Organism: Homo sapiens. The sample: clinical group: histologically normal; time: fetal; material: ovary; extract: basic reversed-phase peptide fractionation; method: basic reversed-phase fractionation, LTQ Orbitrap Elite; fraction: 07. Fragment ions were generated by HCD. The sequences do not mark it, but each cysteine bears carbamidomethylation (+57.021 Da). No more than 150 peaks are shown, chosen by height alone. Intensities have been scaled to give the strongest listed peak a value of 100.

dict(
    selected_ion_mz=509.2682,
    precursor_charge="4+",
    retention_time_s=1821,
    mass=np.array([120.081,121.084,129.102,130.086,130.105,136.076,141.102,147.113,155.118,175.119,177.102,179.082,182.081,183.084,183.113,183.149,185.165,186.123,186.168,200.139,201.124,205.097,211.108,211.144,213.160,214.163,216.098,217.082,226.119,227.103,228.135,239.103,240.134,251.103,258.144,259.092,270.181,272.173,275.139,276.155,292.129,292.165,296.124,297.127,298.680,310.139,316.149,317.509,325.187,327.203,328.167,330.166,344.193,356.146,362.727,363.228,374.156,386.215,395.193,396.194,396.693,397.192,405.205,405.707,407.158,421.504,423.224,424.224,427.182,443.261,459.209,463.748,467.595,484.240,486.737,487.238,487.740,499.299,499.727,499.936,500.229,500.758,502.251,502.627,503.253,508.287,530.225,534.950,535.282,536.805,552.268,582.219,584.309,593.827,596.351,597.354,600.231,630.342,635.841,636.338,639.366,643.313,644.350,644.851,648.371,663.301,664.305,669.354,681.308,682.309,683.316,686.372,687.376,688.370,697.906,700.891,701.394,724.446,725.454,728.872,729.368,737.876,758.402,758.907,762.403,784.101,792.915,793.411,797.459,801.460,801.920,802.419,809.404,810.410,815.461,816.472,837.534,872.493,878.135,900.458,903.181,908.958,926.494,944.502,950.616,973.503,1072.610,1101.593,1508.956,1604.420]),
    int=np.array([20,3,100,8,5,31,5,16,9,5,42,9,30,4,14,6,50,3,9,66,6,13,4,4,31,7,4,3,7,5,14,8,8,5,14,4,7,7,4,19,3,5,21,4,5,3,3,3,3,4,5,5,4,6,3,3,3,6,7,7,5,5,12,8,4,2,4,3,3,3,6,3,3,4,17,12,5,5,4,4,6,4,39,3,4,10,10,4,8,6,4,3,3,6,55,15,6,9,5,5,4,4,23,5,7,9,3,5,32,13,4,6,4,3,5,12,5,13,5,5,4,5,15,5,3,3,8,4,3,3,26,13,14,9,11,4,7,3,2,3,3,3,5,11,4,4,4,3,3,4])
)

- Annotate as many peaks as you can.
  147.113 = y1 +K | 276.155 = y2 +E | 502.251 = y4 +PE | 630.342 = y5 +K | 815.461 = y7 +GK | 944.502 = y8 +E | 1072.610 = y9 +K | 536.805 = y9²⁺ | 593.827 = y10²⁺ +N | 644.350 = y11²⁺ +T | 700.891 = y12²⁺ +L | 467.595 = y12³⁺ | 758.402 = y13²⁺ +D | 801.920 = y14²⁺ +S | 534.950 = y14³⁺ | 228.135 = b2 +NL | 129.102 = y1-H2O | 130.086 = y1-NH3 | 258.144 = y2-H2O | 484.240 = y4-H2O | 797.459 = y7-H2O | 926.494 = y8-H2O | 463.748 = y8-H2O²⁺ | 635.841 = y11-NH3²⁺ | 792.915 = y14-H2O²⁺ | 211.108 = b2-NH3 | 200.139 = a2 | 292.129 = internal GFS | 316.149 = internal SDL | 330.166 = internal DLT | 344.193 = internal TNK | 356.146 = internal PEE | 407.158 = internal GFSD | 443.261 = internal KEGK | 120.081 = F immonium | 121.084 = F immonium+i | 130.105 = y1-H2O+i | 503.253 = y4+i | 535.282 = y14³⁺+i | 636.338 = y11-NH3²⁺+i | 644.851 = y11²⁺+i | 701.394 = y12²⁺+i | 758.907 = y13²⁺+i | 793.411 = y14-H2O²⁺+i | 802.419 = y14²⁺+i | 816.472 = y7+i

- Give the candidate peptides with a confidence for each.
  NLGFSDLTNKEGKKPEEK
Chance of being right: 99%

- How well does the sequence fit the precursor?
  The calculated m/z is 509.2680, so the error is +0.4 ppm.

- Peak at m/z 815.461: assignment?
  You are looking at y7 at m/z 815.461, which corresponds to the last 7 residues (GKKPEEK), charge 1+.